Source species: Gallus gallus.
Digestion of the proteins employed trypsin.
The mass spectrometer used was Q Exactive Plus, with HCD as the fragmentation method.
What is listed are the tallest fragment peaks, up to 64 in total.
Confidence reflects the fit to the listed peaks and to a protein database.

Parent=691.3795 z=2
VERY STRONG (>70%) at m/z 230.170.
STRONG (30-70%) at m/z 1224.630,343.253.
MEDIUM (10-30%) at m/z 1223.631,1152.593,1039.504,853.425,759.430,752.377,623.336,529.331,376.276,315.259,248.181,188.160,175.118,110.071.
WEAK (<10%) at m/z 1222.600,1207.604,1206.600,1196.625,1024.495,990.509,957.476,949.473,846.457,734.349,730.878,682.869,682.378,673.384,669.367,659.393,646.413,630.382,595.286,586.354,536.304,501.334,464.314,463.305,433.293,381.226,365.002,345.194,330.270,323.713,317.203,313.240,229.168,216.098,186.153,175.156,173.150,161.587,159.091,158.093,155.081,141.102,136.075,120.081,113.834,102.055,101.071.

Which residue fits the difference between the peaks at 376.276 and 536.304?
A residue mass of 160.031, that of cysteine (C) with carbamidomethylation, matches the observed gap of 160.028.

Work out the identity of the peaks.
376.276: y1 +K(tmt), 536.304: y2 +C(cam), 623.336: y3 +S, 752.377: y4 +E, 853.425: y5 +T, 1039.504: y6 +W, 343.253: b1 +(tmt)-L, 529.331: b2 +W, 630.382: b3 +T, 846.457: b5 +ES, 315.259: a1, 501.334: a2, 682.378: parent-H2O++, 682.869: parent-NH3++, 102.055: imm E, 159.091: imm W, 230.170: intact tag

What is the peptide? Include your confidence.
#1 (tmt)-LWTESC(cam)K(tmt), 0.99

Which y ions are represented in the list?
y1, y2, y3, y4, y5 and y6.

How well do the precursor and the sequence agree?
Theoretical m/z 691.3811; mass error -2.4 ppm.